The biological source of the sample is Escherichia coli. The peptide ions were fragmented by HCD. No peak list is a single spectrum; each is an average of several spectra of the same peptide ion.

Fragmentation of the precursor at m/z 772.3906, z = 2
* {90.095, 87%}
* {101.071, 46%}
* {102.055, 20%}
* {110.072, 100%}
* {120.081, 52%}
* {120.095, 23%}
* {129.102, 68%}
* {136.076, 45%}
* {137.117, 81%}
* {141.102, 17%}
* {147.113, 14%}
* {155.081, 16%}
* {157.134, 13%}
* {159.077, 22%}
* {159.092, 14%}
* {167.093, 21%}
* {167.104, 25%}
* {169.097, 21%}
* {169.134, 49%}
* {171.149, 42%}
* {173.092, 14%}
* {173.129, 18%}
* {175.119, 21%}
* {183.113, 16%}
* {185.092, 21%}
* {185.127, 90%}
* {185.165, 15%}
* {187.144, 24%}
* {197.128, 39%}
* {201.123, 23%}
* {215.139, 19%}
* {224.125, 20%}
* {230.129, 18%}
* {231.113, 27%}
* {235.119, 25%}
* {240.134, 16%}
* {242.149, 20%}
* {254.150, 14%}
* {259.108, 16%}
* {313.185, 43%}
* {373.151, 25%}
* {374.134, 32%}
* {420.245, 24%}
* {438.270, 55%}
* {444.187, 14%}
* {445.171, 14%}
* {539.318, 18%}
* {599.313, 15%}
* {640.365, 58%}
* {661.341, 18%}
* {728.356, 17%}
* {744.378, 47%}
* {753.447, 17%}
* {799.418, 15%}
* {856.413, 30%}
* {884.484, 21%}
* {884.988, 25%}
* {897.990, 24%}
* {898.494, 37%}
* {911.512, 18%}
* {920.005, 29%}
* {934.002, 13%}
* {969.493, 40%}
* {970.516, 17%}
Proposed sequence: QFDALLQEQSAQR(+10)
Reliability: high
Elemental formula: C59[13C]6H104N16[15N]4O23
Monoisotopic mass: 1542.7666 Da
Protein match: Flavodoxin YqcA (yqcA, P65367)
Position in protein: 106-118
Order not shown by the fragments: Q1-L5, Q9-A11
Matched peaks: 185.13 is y1 | 313.19 is y2 | 599.31 is y5 | 728.36 is y6 | 856.41 is y7 | 969.49 is y8 | 259.11 is b2-NH3 | 373.15 is b3-H2O | 374.13 is b3-NH3 | 444.19 is b4-H2O | 445.17 is b4-NH3 | 101.07 is a1 | 102.06 is immonium E | 120.08 is immonium F